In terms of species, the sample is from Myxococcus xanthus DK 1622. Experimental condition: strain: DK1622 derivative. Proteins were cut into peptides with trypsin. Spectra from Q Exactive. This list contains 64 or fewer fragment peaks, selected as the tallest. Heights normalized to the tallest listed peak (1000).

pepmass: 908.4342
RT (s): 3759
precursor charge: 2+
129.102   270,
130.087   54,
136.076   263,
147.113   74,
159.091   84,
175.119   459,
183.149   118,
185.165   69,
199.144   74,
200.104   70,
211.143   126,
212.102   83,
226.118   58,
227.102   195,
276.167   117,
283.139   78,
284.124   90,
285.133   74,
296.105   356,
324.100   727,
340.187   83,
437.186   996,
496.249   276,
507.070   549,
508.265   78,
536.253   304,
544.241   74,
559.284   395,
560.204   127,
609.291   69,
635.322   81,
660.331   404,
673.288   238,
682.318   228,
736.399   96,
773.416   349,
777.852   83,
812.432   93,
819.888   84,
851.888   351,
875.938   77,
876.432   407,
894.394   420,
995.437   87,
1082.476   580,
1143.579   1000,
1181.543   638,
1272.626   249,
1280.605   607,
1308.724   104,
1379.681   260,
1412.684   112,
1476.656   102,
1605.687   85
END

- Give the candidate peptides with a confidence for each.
  C[+57.0215]YLVVVSTPDADSAYR (99%)

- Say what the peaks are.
  175.12 y1, 496.25 y4, 682.32 y6, 894.39 y8, 995.44 y9, 1082.48 y10, 1181.54 y11, 1280.61 y12, 1379.68 y13, 324.10 b2, 437.19 b3, 536.25 b4, 635.32 b5, 296.11 a2, 199.14 VV internal, 284.12 PDA internal, 136.08 immonium Y

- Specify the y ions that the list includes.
  y1, y4, y6, y8, y9, y10, y11, y12 and y13.

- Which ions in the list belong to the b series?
  b2, b3, b4 and b5.